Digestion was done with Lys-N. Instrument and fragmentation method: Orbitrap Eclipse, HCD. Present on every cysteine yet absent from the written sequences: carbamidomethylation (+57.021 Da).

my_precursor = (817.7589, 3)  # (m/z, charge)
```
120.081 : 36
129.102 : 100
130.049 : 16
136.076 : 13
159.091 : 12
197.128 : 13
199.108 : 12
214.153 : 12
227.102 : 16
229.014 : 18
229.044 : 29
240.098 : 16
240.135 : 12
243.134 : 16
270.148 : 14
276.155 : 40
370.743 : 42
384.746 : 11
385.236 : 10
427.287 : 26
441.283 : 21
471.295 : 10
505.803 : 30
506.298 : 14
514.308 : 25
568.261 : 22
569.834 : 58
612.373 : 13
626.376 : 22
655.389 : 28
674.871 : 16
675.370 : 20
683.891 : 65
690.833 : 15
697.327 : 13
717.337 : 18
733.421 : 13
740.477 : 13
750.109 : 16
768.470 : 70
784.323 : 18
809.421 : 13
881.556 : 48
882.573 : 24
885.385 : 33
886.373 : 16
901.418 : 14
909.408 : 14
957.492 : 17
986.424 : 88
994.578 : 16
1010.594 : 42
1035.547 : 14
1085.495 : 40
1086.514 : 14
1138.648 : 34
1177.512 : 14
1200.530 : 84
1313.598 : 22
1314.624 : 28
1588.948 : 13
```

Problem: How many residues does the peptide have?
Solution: 20 amino acid residues.

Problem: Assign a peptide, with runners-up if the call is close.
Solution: KRIQEIIEQLDVTTSEYEKE (prob. 0.99)

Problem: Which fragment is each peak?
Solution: 276.155 y2, 568.261 y4, 784.323 y6, 885.385 y7, 986.424 y8, 1085.495 y9, 1200.530 y10, 1313.598 y11, 655.389 b5, 768.470 b6, 384.746 b6++, 881.556 b7, 441.283 b7++, 1010.594 b8, 505.803 b8++, 1138.648 b9, 569.834 b9++, 626.376 b10++, 683.891 b11++, 733.421 b12++, 130.049 y1-H2O, 674.871 b11-H2O++, 675.370 b11-NH3++, 740.477 a6, 243.134 int(EI), 136.076 Y immonium

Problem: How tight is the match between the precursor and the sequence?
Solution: Computed m/z 817.7586, giving +0.3 ppm error.

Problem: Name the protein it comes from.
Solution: 60 kDa heat shock protein, mitochondrial (HSPD1, P10809), residues 369 to 388.